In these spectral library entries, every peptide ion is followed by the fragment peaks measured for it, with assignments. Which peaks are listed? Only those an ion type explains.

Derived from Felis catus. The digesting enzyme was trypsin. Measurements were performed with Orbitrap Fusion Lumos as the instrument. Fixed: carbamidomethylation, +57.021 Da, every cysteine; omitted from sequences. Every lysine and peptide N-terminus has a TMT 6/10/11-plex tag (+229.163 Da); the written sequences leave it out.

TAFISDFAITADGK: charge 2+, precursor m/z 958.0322
230.170 100 tag ion
331.218 18 b1+
376.275 50 y1+
402.254 44 b2+
433.298 83 y2+
549.325 48 b3+
619.362 17 y4+
720.409 21 y5+
864.458 25 b6+
904.537 17 y7+
1011.535 15 b7+
1082.569 23 b8+
1253.655 17 y10+
1254.666 25 y10+ M+1
Match confidence: 99%

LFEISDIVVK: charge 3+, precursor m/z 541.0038
102.054 5 imm E
120.080 55 imm F
230.169 20 tag ion
315.259 5 a1+
343.253 15 b1+
376.275 57 y1+
475.343 77 y2+
490.321 7 b2+
574.411 39 y3+
619.364 48 b3+
732.448 14 b4+
819.477 8 b5+
934.506 100 b6+
1047.591 16 b7+
Match confidence: 99%

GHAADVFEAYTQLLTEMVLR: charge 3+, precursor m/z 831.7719
102.055 20 imm E
110.071 23 imm H
120.081 36 imm F
136.076 29 imm Y
230.170 38 tag ion
341.180 100 b5++
390.713 45 b6++
424.251 24 b2+
464.248 36 b7++
528.770 46 b8++
564.289 32 b9++
681.354 65 b5+
748.404 30 y6+
780.419 27 b6+
861.486 37 y7+
974.570 44 y8+
1056.531 31 b8+
1127.573 20 b9+
1203.680 31 y10+
Match confidence: 99%